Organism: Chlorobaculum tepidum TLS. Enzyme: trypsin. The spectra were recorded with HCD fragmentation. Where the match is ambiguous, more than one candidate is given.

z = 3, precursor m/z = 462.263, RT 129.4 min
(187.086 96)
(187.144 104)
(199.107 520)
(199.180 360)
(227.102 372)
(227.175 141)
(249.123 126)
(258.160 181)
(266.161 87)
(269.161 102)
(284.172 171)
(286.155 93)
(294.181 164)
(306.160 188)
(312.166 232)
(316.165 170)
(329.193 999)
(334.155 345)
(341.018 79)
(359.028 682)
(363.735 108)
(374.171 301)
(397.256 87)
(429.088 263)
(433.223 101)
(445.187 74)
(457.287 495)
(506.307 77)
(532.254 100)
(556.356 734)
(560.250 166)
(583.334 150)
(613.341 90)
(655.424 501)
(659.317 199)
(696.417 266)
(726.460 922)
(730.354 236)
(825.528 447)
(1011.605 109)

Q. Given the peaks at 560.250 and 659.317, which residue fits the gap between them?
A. Between the peaks lies a gap of 99.067, matching valine (V), for which the residue mass is 99.068.

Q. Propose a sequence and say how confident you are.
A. PEFWVAVVKPGR
Confidence: 99%

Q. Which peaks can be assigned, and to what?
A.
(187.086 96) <?>
(187.144 104) <?>
(199.107 520) <a2>
(199.180 360) <?>
(227.102 372) <b2>
(227.175 141) <?>
(249.123 126) <?>
(258.160 181) <WV-CO internal>
(266.161 87) <?>
(269.161 102) <?>
(284.172 171) <?>
(286.155 93) <WV internal>
(294.181 164) <?>
(306.160 188) <FW-CO internal>
(312.166 232) <y3-NH3>
(316.165 170) <?>
(329.193 999) <y3>
(334.155 345) <FW internal>
(341.018 79) <?>
(359.028 682) <?>
(363.735 108) <y7++>
(374.171 301) <b3>
(397.256 87) <?>
(429.088 263) <?>
(433.223 101) <FWV internal>
(445.187 74) <?>
(457.287 495) <y4>
(506.307 77) <y9++>
(532.254 100) <a4>
(556.356 734) <y5>
(560.250 166) <b4>
(583.334 150) <?>
(613.341 90) <?>
(655.424 501) <y6>
(659.317 199) <b5>
(696.417 266) <?>
(726.460 922) <y7>
(730.354 236) <b6>
(825.528 447) <y8>
(1011.605 109) <y9>

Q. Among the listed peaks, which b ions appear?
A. b2, b3, b4, b5 and b6.

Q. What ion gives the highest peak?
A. m/z 329.193 represents y3, namely the last 3 residues (PGR), charge 1+.

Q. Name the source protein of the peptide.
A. Large ribosomal subunit protein uL16 (rplP, Q8KAH9), residues 90 to 101.

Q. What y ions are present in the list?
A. y3, y4, y5, y6, y7, y8 and y9.